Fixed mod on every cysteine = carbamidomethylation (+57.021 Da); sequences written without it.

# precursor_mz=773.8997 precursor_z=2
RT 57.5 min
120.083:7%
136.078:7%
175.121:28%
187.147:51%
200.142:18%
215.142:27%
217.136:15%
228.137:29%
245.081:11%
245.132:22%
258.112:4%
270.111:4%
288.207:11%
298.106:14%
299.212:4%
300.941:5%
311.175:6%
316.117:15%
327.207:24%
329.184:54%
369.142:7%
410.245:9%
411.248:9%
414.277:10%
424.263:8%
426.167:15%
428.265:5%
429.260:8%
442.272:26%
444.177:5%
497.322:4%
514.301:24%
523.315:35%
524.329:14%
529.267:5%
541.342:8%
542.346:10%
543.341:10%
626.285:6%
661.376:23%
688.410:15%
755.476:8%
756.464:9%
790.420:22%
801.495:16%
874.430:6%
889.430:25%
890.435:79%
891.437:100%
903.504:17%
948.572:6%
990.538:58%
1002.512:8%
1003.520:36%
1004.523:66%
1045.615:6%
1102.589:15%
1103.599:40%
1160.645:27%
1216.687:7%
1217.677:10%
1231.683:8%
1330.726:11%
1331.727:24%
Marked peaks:
y1 +R	175.121
y2 +I	288.207
y4 +PE	514.301
y5 +F	661.376
y6 +E	790.420
y7 +L	903.504
y8 +S	990.538
y10 +GL	1160.645
y11 +A	1231.683
b2 +ED	245.081
b3 +A	316.117
b5 +AG	444.177
b3-H2O	298.106
b4-H2O	369.142
b5-H2O	426.167
b7-H2O	626.285
int DAA	258.112
int AGLS	329.184
imm F	120.083
Best match: EDAAGLSLEFPEIR
P(correct): 0.99
Lower-ranked matches: n/a
Chemical formula: C68H107N17O24 | Calculated monoisotopic mass: 1545.7675 Da | Mass error: +11.2 ppm | Share of listed intensity explained: 29% | Cleavages seen: 11 of 13 | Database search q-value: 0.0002 | Neutral mass: 1545.785 Da | Stretches of unproven order: E1-D2, P11-E12

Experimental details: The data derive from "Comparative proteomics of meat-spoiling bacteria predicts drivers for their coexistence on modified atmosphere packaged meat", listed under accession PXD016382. Conditions of this sample: material: bacterial cells; medium: meat simulation medium; time: exponential growth phase. Peptides were generated by digestion with trypsin. Spectra from Q Exactive HF-X, fragmentation method HCD.